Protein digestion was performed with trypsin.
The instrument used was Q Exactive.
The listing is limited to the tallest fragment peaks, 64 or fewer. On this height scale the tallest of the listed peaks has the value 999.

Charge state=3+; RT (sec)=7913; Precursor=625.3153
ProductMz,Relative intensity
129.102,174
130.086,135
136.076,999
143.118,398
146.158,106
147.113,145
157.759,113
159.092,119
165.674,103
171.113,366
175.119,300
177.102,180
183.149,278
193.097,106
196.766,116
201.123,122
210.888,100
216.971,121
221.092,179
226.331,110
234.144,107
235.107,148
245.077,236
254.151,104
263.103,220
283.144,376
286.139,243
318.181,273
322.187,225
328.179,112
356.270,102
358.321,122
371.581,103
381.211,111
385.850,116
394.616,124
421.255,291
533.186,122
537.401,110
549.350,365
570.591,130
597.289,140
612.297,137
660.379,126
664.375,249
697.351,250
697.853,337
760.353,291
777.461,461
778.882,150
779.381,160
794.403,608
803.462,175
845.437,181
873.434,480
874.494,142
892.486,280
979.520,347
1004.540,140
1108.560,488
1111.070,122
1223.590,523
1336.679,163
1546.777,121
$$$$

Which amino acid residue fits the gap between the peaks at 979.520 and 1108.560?
The gap comes to 129.040. The residue that fits is glutamate (E), residue mass 129.043.

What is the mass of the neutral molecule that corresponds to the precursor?
From (m/z − 1.00728) × 3 we get 1872.924 Da.

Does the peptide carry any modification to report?
None to report.

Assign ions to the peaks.
136.076 Y immonium | 1223.590 y10 | 1108.560 y9 | 777.461 y6 | 143.118 a2 | 171.113 b2 | 549.350 y4 | 979.520 y8 | 697.853 y12++ 13C | 175.119 y1 | 421.255 y3 | 892.486 y7 | 318.181 b3 | 697.351 y12++ | 664.375 y5 | 286.139 int GLD | 245.077 int DE | 322.187 y2 | 221.092 int YG | 1336.679 y11 | 779.381 y13++ 13C | 778.882 y13++ | 612.297 y10++ | 193.097 int YG-CO

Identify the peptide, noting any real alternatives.
1. LGFYGLDESDLDKVFR, 99%

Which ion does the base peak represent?
m/z 136.076 is labelled Y immonium, which refers to the immonium ion of tyrosine.

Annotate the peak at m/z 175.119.
The ion at m/z 175.119 is y1, corresponding to the last residue (R), charge 1+.

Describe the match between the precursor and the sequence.
The computed m/z is 625.3159; the error is therefore -0.9 ppm.

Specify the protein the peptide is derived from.
2-oxoglutarate dehydrogenase complex component E1 (ogdha, A0A8C4HMG1), residues 178 to 193.